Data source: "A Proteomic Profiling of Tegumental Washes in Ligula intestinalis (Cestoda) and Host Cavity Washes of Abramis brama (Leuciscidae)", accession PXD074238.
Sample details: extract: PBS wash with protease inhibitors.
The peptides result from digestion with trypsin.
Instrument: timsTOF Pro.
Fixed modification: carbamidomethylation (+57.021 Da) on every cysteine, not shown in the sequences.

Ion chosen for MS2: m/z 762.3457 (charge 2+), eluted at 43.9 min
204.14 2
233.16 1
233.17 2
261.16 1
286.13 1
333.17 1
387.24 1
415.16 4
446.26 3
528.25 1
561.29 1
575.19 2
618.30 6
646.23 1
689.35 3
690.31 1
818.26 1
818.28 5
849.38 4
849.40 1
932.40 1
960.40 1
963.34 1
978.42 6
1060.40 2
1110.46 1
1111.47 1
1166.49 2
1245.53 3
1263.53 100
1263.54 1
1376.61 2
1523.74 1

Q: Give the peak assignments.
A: {"204.14": "y2 +GK", "333.17": "y3 +E", "446.26": "y4 +L", "561.29": "y5 +D", "618.30": "y6 +G", "689.35": "y7 +A", "849.38": "y8 +C", "978.42": "y9 +E", "1166.49": "y11 +GM", "1263.53": "y12 +P", "1376.61": "y13 +L", "261.16": "b2 +FL", "960.40": "y9-H2O", "1245.53": "y12-H2O", "1060.40": "b10-H2O", "233.17": "a2", "415.16": "internal-PGME", "646.23": "internal-PGMECA"}

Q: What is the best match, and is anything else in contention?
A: FLPGMECAGDLEGK
Certainty: 99%

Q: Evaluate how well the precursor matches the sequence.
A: The theoretical value, m/z 762.3471, yields a relative error of -1.8 ppm.

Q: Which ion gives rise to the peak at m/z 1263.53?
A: It is y12 at m/z 1263.53: the last 12 residues (PGMECAGDLEGK), charge 1+.